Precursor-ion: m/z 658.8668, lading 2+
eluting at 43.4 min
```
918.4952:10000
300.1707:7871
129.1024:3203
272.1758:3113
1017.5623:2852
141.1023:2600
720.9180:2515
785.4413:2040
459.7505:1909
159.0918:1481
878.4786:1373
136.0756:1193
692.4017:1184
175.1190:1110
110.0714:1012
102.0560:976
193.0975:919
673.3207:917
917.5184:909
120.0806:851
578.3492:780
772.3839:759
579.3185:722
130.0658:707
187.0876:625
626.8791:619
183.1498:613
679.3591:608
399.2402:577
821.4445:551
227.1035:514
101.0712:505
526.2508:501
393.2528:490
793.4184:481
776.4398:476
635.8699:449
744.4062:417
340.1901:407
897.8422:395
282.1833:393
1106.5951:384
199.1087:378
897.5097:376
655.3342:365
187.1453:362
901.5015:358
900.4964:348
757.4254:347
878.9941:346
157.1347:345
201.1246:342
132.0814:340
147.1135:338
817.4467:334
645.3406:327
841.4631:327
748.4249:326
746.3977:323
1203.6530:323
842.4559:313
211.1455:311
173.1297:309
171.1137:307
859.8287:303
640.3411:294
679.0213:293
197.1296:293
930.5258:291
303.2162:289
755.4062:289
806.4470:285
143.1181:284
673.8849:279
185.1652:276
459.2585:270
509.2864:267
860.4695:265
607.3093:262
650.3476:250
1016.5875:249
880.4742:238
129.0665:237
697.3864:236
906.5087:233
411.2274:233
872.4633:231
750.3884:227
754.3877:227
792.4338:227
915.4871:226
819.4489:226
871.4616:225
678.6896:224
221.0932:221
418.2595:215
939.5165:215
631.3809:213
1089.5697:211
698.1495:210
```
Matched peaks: 102.0560 (immonium E); 120.0806 (immonium F); 129.1024 (y1-H2O+); 143.1181 (internal LG-CO); 147.1135 (y1+); 159.0918 (immonium W); 171.1137 (internal LG); 197.1296 (internal VP); 199.1087 (internal PE-CO); 227.1035 (internal PE); 272.1758 (a2+); 300.1707 (b2+); 340.1901 (internal PEL); 393.2528 (y3+); 399.2402 (b3+); 411.2274 (y7++); 459.7505 (y8++); 509.2864 (y9++); 526.2508 (internal PELGQ(+0.98)); 579.3185 (y5+); 650.3476 (precursor-NH3++); 673.3207 (internal PELGQ(+0.98)F); 692.4017 (y6+); 821.4445 (y7+); 900.4964 (y8-H2O+); 901.5015 (y8-H2O+ M+1); 918.4952 (y8+); 1017.5623 (y9+); 1203.6530 (y10+)
Peptide candidates:
* IWVPELGQ(+0.98)FVK, 98%
Modified residues: deamidation on Q8
Chemical formula: C65H97N13O16
Precursor mass error: +1.1 ppm
Cleavages seen: 8 of 10
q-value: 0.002
Protein: Large ribosomal subunit protein bL28 (rpmB, B2URC9)
Position in protein: 51-61
Stretches of unproven order: G7-Q8, F9-V10

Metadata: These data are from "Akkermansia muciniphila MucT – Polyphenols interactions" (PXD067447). Origin (species): Akkermansia muciniphila ATCC BAA-835. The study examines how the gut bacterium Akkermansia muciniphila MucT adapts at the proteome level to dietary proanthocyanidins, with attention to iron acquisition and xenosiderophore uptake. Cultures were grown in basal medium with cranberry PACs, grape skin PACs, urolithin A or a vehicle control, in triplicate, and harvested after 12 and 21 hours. Experimental condition: strain: MucT (ATCC BAA-835); material: cells; medium: basal medium; treatment: vehicle control; time: 12 h. enzyme=trypsin. Which instrument and fragmentation? Orbitrap Exploris 480 and HCD.